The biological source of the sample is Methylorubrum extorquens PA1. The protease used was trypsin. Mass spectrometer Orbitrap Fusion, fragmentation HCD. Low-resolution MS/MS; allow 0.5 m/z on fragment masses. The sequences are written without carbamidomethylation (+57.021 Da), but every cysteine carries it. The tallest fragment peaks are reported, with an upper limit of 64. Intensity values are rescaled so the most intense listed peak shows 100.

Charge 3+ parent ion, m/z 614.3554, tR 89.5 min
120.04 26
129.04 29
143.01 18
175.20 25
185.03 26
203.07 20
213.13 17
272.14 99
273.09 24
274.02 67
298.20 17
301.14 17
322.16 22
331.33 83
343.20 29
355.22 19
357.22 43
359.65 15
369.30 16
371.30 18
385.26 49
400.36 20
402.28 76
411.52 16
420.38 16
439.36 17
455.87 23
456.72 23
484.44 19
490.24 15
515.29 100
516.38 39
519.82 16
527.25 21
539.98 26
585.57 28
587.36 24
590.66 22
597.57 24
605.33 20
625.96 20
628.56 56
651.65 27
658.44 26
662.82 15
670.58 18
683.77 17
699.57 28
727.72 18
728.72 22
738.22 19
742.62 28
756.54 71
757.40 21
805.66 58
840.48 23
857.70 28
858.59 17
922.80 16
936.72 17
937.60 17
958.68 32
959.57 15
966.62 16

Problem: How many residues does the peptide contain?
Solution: 20 residues in total.

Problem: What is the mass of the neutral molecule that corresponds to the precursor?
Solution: Neutral mass: 1840.044 Da; formula: (m/z − 1.00728) × 3.

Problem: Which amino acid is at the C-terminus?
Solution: It is arginine (R).

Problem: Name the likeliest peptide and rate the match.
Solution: GDVIVAATGVTTGALLAGVR (confidence 0.99)

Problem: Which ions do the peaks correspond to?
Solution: 175.20 [y1]; 272.14 [b3]; 331.33 [y3]; 385.26 [b4]; 402.28 [y4]; 484.44 [b5]; 515.29 [y5]; 516.38 [y5 M+1]; 628.56 [y6]; 699.57 [y7]; 756.54 [y8]; 757.40 [y8 M+1]; 857.70 [y9]; 858.59 [y9 M+1]; 958.68 [y10]; 959.57 [y10 M+1]; 966.62 [b11-H2O]